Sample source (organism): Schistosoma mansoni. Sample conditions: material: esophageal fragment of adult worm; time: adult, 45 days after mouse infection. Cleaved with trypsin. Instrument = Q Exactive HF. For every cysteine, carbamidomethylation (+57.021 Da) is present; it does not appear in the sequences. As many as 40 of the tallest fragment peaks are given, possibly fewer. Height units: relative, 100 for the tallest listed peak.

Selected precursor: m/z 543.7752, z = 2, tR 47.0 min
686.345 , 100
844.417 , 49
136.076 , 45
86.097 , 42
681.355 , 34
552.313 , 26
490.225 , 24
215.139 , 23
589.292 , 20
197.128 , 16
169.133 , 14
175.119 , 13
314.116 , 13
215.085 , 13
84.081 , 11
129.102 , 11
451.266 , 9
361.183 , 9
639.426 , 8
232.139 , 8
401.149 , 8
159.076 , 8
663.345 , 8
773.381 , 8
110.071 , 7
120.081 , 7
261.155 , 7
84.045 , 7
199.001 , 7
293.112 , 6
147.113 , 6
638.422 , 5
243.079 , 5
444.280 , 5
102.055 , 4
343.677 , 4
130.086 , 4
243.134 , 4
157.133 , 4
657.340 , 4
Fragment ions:
- 84.045: E-H2O immonium
- 86.097: L/I immonium
- 102.055: a1
- 136.076: Y immonium
- 175.119: y1
- 215.139: a2
- 243.134: b2
- 293.112: int. YE
- 451.266: y3
- 552.313: y4
- 663.345: y5-H2O
- 681.355: y5
- 844.417: y6
Candidate: ELYETLYR
Estimated confidence: high
PTMs: none | Formula: C50H75N11O16 | Error: -3.2 ppm | Bond coverage: 5 of 7 | Protein match: Vacuolar protein sorting-associated protein 28 homolog (A0A3Q0KH76) | Location: 146-153 | Observed mass: 1085.536 Da | Residues whose order the peaks leave open: E1-L2, L6-Y7